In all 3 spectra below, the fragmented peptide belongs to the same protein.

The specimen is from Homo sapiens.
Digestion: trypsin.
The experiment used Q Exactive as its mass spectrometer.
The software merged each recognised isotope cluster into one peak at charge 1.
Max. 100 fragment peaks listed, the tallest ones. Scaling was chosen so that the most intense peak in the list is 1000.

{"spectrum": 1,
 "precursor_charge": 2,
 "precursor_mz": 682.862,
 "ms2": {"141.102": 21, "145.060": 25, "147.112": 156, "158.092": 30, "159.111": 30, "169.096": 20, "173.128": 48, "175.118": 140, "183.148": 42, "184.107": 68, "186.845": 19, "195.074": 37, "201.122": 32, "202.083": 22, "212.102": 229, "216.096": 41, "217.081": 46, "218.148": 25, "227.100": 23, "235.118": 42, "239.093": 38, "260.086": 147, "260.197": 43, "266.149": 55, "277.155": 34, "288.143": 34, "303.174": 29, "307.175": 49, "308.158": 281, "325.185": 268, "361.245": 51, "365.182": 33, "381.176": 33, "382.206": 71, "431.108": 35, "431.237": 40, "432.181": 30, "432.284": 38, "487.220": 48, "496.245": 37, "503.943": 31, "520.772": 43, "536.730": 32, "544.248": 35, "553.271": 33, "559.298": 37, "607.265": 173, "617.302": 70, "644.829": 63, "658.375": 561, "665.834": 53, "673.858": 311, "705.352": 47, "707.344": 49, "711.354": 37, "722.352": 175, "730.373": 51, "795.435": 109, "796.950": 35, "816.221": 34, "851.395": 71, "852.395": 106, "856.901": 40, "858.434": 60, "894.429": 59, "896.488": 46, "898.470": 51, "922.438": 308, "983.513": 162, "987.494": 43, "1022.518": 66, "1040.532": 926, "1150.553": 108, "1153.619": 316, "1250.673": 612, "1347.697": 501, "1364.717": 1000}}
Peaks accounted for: 147.112: y1 +K, 260.197: y2 +L, 361.245: y3 +T, 432.284: y4 +A, 658.375: y6 +PE, 795.435: y7 +H, 896.488: y8 +T, 983.513: y9 +S, 1040.532: y10 +G, 520.772: y10^2+, 1153.619: y11 +L, 1250.673: y12 +P, 212.102: b2 +NP, 325.185: b3 +L, 382.206: b4 +G, 707.344: b7 +STH, 553.271: b11^2+, 1022.518: y10-H2O, 195.074: b2-NH3, 307.175: b3-H2O, 308.158: b3-NH3, 365.182: b4-NH3, 184.107: a2, 673.858: precursor-H2O^2+, 1364.717: precursor, 145.060: internal-GS, 235.118: internal-HP
Ranking:
1) NPLGSTHPEATLK 99%

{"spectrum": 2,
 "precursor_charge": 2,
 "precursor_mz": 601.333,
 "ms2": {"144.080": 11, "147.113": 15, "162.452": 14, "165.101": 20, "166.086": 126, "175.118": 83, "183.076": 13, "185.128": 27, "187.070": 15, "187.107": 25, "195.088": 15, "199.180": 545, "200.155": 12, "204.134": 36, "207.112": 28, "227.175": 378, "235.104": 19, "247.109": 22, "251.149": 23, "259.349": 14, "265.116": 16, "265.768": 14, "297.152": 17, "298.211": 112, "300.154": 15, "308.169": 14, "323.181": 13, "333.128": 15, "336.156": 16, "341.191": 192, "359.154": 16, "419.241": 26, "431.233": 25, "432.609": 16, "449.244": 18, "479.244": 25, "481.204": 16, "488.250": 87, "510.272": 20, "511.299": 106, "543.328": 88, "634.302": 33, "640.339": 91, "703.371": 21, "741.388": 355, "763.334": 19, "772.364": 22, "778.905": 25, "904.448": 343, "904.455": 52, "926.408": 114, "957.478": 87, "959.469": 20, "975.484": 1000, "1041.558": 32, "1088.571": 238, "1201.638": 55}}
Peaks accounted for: 147.113: y1 +K, 204.134: y2 +G, 341.191: y3 +H, 511.299: y5 +GL, 640.339: y6 +E, 741.388: y7 +T, 904.455: y8 +Y, 975.484: y9 +A, 488.250: y9^2+, 1088.571: y10 +L, 227.175: b2 +IL, 298.211: b3 +A, 187.107: y2-NH3, 323.181: y3-H2O, 957.478: y9-H2O, 479.244: y9-H2O^2+, 199.180: a2, 185.128: internal-LA, 187.070: internal-EG, 195.088: internal-HG, 247.109: internal-YT-H2O, 251.149: internal-LH, 265.116: internal-YT, 300.154: internal-EGL, 308.169: internal-GLH, 336.156: internal-AYT
Ranking:
1) ILAYTEGLHGK 99%

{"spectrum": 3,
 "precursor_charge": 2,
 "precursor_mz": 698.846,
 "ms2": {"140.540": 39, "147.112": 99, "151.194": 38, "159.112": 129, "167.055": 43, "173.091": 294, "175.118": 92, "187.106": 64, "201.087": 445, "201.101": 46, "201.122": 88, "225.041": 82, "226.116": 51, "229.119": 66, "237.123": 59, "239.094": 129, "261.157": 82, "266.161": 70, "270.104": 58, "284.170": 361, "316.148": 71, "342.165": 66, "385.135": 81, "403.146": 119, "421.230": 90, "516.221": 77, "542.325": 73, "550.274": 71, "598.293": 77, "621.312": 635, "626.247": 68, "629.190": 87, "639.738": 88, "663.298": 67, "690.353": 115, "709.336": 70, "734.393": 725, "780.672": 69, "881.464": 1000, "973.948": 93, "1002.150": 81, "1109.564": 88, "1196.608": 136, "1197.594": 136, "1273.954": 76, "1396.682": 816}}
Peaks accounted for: 147.112: y1 +K, 284.170: y2 +H, 421.230: y3 +H, 550.274: y4 +E, 621.312: y5 +A, 734.393: y6 +L, 881.464: y7 +F, 1109.564: y9 +DL, 1196.608: y10 +S, 201.087: b2 +AE, 403.146: b4 +SD, 516.221: b5 +L, 663.298: b6 +F, 266.161: y2-H2O, 270.104: b3-H2O, 385.135: b4-H2O, 173.091: a2, 1396.682: precursor, 201.122: internal-DL-CO, 229.119: internal-DL, 316.148: internal-SDL
Ranking:
1) AESDLFLAEHHK 99%

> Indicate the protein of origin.
Lipopolysaccharide-responsive and beige-like anchor protein (LRBA, P50851).